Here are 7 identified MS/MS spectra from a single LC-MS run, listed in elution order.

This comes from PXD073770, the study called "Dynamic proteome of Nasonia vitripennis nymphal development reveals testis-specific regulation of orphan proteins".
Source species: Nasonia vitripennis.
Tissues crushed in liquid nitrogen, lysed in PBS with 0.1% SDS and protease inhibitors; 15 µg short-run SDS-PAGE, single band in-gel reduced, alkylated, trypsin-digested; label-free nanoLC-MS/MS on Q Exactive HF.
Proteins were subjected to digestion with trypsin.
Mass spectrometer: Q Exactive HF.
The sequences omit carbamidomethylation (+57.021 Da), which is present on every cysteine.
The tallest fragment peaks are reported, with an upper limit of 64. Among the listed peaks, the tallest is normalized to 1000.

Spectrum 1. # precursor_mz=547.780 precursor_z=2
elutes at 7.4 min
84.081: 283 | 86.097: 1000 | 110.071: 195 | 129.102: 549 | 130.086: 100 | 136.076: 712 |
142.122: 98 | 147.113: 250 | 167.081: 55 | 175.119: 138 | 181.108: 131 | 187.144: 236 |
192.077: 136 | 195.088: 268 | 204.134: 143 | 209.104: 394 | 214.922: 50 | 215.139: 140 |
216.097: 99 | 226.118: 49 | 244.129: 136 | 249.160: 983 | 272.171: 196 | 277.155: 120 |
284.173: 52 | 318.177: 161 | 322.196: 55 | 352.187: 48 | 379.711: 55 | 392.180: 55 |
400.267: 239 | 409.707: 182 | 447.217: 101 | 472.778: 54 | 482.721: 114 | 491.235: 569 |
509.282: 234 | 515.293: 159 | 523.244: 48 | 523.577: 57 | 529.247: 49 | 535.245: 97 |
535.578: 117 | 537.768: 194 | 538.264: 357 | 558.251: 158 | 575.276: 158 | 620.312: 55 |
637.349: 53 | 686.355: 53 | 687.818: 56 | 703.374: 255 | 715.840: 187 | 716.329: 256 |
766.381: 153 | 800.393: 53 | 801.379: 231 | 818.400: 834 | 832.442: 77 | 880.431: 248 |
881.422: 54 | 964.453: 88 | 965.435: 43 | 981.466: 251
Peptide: LYDKQENGK
Match confidence: very strong, 99%
Other contenders: nothing close
Chemical formula: C47H75N13O17
Calculated monoisotopic mass: 1093.5404 Da
Cleavages seen: 8 of 8
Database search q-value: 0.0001
Measured neutral mass: 1093.545 Da
Marked peaks: 84.08: K-NH3 immonium; 86.10: L/I immonium; 129.10: y1-H2O; 130.09: y1-NH3; 136.08: Y immonium; 147.11: y1; 204.13: y2; 244.13: internal-DK; 249.16: a2; 277.16: b2; 318.18: y3; 352.19: y6++; 392.18: b3; 409.71: y7++; 447.22: y4; 482.72: y8-NH3++; 491.24: y8++; 558.25: y5-NH3; 575.28: y5; 703.37: y6; 800.39: y7-H2O; 801.38: y7-NH3; 818.40: y7; 981.47: y8

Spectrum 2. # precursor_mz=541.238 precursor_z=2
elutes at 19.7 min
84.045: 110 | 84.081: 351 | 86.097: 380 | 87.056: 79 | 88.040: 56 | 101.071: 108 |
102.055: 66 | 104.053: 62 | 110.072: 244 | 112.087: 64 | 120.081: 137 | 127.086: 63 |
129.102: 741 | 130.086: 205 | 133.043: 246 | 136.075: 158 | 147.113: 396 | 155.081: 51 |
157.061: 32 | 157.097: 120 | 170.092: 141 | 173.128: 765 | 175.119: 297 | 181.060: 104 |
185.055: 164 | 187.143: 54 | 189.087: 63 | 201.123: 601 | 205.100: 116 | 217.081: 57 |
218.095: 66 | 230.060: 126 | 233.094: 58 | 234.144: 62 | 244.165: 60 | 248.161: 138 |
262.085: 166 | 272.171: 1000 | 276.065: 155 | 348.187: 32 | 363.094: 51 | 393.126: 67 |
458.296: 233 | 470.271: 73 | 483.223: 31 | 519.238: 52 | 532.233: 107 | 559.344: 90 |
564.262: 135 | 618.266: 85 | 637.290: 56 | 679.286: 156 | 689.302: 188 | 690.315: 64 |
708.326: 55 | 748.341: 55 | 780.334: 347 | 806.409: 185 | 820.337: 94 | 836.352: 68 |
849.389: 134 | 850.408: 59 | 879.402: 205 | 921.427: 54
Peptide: CDSCTPLTK
Match confidence: very strong, 99%
Other contenders: nothing close
Chemical formula: C42H72N12O17S2
Calculated monoisotopic mass: 1080.4580 Da
Cleavages seen: 7 of 8
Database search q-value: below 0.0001
Measured neutral mass: 1080.461 Da
Marked peaks: 84.08: K-NH3 immonium; 86.10: L/I immonium; 88.04: D immonium; 129.10: y1-H2O; 130.09: y1-NH3; 133.04: a1; 147.11: y1; 248.16: y2; 276.07: b2; 363.09: b3; 458.30: y4; 532.23: p-H2O++; 559.34: y5; 806.41: y7; 921.43: y8
Looks chimeric with: NM[Oxidation]MAACDPR (2+), giving 175.12: y1; 262.09: b2; 272.17: y2; 393.13: b3; 618.27: y5; 689.30: y6; 820.34: y7

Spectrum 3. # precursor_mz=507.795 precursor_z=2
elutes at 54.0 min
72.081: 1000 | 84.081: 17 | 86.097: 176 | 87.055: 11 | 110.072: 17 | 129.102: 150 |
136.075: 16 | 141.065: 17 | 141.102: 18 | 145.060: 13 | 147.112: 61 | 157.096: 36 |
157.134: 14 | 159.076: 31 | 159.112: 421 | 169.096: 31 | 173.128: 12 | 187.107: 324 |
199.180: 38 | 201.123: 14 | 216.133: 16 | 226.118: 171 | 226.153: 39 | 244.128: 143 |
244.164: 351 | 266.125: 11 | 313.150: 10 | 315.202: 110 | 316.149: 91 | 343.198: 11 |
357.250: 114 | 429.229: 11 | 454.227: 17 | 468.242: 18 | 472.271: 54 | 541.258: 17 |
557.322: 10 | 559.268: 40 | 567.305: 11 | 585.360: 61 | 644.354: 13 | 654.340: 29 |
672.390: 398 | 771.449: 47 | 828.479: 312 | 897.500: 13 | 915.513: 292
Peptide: VSGVSLDLPK
Match confidence: very strong, 99%
Other contenders: nothing close
Chemical formula: C45H79N11O15
Calculated monoisotopic mass: 1013.5757 Da
Cleavages seen: 9 of 9
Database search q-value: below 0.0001
Measured neutral mass: 1013.575 Da
Marked peaks: 72.08: V immonium; 84.08: K-NH3 immonium; 86.10: L/I immonium; 129.10: y1-H2O; 145.06: internal-SG; 147.11: y1; 157.10: internal-GV; 159.11: a2; 169.10: b2-H2O; 173.13: internal-SL-CO; 187.11: b2; 201.12: internal-SL; 216.13: a3; 226.12: b3-H2O; 226.15: y2-H2O; 244.13: b3; 244.16: y2; 315.20: a4; 316.15: internal-SLD; 343.20: b4; 357.25: y3; 472.27: y4; 585.36: y5; 672.39: y6; 771.45: y7; 828.48: y8; 897.50: y9-H2O; 915.51: y9

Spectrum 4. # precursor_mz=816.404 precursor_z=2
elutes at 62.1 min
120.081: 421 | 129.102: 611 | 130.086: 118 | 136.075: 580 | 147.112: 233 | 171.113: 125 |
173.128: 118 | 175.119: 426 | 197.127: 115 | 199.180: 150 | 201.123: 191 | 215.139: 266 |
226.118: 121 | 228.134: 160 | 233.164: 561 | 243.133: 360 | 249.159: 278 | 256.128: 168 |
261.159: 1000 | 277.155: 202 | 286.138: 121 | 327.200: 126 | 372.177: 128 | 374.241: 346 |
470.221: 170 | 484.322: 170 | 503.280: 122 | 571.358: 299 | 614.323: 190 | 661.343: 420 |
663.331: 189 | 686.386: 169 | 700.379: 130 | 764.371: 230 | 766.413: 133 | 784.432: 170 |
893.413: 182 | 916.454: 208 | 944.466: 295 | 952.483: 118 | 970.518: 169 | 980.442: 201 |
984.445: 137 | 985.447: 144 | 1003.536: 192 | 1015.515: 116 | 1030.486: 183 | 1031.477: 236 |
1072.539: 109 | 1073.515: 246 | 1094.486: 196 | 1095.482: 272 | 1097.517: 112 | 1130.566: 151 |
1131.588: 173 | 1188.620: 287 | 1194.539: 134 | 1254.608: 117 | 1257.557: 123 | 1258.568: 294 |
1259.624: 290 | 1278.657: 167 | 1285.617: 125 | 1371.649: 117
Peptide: LFLYNSETGQVM[Oxidation]GR picked at isotope +1
Match confidence: strong, 90%
Other contenders: nothing close
Chemical formula: C71H111N19O23S
Calculated monoisotopic mass: 1629.7821 Da
Cleavages seen: 8 of 13
Measured neutral mass: 1630.793 Da (M+1 peak)
Marked peaks: 120.08: F immonium; 136.08: Y immonium; 175.12: y1; 233.16: a2; 261.16: b2; 374.24: b3; 663.33: y6; 764.37: y7; 893.41: y8; 980.44: y9; 1030.49: y10-CH4SO; 1094.49: y10; 1095.48: y10 M+1; 1257.56: y11; 1258.57: y11 M+1

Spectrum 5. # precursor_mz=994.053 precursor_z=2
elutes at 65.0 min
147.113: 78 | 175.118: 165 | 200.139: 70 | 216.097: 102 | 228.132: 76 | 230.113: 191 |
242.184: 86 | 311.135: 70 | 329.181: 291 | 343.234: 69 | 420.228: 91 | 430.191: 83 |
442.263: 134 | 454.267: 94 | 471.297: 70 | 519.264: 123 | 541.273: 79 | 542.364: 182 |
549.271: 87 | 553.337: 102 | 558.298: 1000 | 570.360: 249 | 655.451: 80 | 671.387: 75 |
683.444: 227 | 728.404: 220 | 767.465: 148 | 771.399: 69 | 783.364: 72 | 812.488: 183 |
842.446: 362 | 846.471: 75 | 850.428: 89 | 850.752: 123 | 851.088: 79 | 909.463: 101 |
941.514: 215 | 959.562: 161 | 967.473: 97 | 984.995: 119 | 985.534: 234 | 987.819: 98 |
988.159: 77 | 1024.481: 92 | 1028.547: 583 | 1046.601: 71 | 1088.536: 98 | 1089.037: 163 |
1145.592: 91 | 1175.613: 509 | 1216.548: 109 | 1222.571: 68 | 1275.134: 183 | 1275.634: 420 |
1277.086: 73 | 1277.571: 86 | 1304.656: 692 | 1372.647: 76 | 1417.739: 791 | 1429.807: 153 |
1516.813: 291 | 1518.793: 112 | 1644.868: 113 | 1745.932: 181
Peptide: KITQVIEFSVNGLPANTR
Match confidence: very strong, 99%
Other contenders: nothing close
Chemical formula: C88H147N25O27
Calculated monoisotopic mass: 1986.0898 Da
Cleavages seen: 13 of 17
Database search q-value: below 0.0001
Measured neutral mass: 1986.091 Da
Marked peaks: 175.12: y1; 200.14: internal-QV-CO; 216.10: internal-NT; 228.13: internal-QV; 230.11: internal-TQ; 242.18: b2; 329.18: internal-TQV; 343.23: b3; 442.26: internal-ITQV; 454.27: b4-NH3; 471.30: b4; 541.27: y5-NH3; 542.36: a5; 553.34: b5-NH3; 558.30: y5; 570.36: b5; 655.45: a6; 671.39: y6; 683.44: b6; 728.40: y7; 812.49: b7; 842.45: y8; 941.51: y9; 959.56: b8; 985.53: p-NH3++; 1028.55: y10; 1175.61: y11; 1304.66: y12; 1417.74: y13; 1429.81: b13; 1516.81: y14; 1644.87: y15; 1745.93: y16

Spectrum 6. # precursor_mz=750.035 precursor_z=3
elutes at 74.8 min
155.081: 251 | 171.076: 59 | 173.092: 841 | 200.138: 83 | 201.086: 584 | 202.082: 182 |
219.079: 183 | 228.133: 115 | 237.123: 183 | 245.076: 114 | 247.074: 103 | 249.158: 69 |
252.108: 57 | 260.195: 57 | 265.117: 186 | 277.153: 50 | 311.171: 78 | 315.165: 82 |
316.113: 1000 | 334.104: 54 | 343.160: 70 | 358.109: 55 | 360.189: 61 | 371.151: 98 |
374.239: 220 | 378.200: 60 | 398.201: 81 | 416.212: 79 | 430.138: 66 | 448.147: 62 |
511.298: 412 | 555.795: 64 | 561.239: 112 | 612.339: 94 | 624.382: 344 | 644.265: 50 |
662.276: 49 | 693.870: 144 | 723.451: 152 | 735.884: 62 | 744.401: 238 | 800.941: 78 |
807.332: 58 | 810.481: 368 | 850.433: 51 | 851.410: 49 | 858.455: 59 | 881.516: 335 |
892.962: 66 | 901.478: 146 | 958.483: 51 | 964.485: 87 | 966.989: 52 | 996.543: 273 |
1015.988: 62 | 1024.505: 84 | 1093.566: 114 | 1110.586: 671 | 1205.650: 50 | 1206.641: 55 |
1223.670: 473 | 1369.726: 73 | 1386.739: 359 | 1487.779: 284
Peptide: AEDMSNLTYLNDASVLHNLK
Match confidence: very strong, 99%
Other contenders: nothing close
Chemical formula: C96H154N26O34S
Calculated monoisotopic mass: 2247.0841 Da
Cleavages seen: 16 of 19
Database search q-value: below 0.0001
Measured neutral mass: 2247.083 Da
Marked peaks: 173.09: a2; 200.14: internal-NL-CO; 201.09: b2; 202.08: internal-SN; 219.08: internal-MS; 228.13: internal-NL; 237.12: internal-TY-CO; 245.08: internal-ED; 247.07: internal-DM; 249.16: internal-YL-CO; 252.11: internal-HN; 260.20: y2; 265.12: internal-TY; 277.15: internal-YL; 315.17: internal-SNL; 316.11: b3; 334.10: internal-DMS; 343.16: internal-LND; 360.19: internal-LTY-H2O; 374.24: y3; 378.20: internal-LTY; 416.21: internal-SNLT; 448.15: internal-DMSN; 511.30: y4; 555.80: y10++; 612.34: y11++; 624.38: y5; 693.87: y12++; 723.45: y6; 735.88: y13-NH3++; 744.40: y13++; 800.94: y14++; 810.48: y7; 881.52: y8; 892.96: y16-NH3++; 901.48: y16++; 958.48: y17-NH3++; 966.99: y17++; 996.54: y9; 1015.99: y18-NH3++; 1024.51: y18++; 1093.57: y10-NH3; 1110.59: y10; 1205.65: y11-H2O; 1206.64: y11-NH3; 1223.67: y11; 1386.74: y12; 1487.78: y13

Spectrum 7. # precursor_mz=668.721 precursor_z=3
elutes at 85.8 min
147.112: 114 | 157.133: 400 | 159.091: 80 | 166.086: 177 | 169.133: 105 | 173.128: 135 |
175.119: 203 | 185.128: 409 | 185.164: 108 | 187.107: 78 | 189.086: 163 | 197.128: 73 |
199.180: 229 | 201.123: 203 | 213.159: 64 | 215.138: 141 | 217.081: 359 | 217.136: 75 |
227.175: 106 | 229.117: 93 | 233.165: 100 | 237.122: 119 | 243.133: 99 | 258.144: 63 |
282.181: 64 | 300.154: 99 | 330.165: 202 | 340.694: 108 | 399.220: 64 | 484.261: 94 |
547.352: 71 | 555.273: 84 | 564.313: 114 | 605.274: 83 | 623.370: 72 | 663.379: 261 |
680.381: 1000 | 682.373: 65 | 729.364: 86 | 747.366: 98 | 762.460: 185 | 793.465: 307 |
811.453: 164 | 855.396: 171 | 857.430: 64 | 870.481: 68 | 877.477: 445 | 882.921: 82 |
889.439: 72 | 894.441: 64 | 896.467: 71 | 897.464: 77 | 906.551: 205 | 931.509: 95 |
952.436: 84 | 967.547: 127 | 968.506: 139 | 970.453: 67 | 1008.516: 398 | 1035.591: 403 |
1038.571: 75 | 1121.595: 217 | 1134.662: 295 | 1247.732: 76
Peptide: ALLSSVDALVEILPVTAHR
Match confidence: very strong, 99%
Other contenders: nothing close
Chemical formula: C90H154N24O27
Calculated monoisotopic mass: 2003.1415 Da
Cleavages seen: 9 of 18
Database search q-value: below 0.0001
Measured neutral mass: 2003.141 Da
Marked peaks: 157.13: a2; 175.12: y1; 185.13: b2; 300.15: internal-DAL; 340.69: y6++; 399.22: internal-VDAL; 484.26: y4; 680.38: y6; 793.47: y7; 906.55: y8; 1035.59: y9; 1134.66: y10; 1247.73: y11
Looks chimeric with: TGVTGPYAFAAGVSTYLLSK (3+), giving 147.11: y1; 258.14: b3; 623.37: y5; 747.37: b8; 811.45: y7; 967.55: y9